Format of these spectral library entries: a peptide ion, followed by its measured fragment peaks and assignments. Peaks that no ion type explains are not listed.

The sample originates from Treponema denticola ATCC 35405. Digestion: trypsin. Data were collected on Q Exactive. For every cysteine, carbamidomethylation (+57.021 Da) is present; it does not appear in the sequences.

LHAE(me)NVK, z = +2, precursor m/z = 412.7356
129.103	999 (y1-H2O);
130.087	362 (y1-NH3);
147.113	367 (y1);
223.155	169 (a2);
246.182	75 (y2);
251.151	290 (b2);
322.189	81 (b3);
329.146	188 (internal AE(me)N);
334.151	54 (internal HAE(me)-H2O);
343.199	39 (y3-NH3);
352.161	66 (internal HAE(me));
356.193	243 (y6++);
360.226	55 (y3);
466.204	190 (internal HAE(me)N);
503.283	54 (y4);
574.320	198 (y5);
579.290	42 (b5)
Reliability: fairly confident